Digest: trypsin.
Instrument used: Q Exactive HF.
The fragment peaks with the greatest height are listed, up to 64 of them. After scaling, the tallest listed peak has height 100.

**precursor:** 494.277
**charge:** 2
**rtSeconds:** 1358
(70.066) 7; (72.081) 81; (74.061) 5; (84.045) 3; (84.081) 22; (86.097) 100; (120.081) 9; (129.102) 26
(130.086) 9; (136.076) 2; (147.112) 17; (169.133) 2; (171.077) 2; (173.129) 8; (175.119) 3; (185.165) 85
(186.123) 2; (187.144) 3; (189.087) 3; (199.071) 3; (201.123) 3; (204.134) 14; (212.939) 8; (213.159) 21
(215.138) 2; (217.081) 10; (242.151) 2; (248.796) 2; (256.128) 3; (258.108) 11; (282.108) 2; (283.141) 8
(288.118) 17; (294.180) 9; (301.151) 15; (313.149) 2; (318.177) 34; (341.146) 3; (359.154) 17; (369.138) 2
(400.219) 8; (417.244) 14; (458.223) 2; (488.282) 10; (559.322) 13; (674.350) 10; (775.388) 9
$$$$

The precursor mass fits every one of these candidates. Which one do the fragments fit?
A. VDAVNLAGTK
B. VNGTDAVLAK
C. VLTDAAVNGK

Chosen: C (VLTDAAVNGK). b and y ions that find a matching peak: 1 for A, 1 for B and 9 for C.

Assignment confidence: 99%
Marked peaks:
  72.081 immonium V
  74.061 immonium T
  84.081 immonium K-NH3
  86.097 immonium L/I
  129.102 y1-H2O
  130.086 y1-NH3
  147.112 y1
  185.165 a2
  186.123 y2-H2O
  187.144 int(LT-CO)
  189.087 int(TD-CO)
  199.071 int(TD-H2O)
  204.134 y2
  213.159 b2
  215.138 int(LT)
  217.081 int(TD)
  242.151 int(AAV)
  258.108 int(DAA)
  288.118 int(TDA)
  301.151 y3-NH3
  318.177 y3
  359.154 int(TDAA)
  400.219 y4-NH3
  417.244 y4
  488.282 y5
  559.322 y6
  674.350 y7
  775.388 y8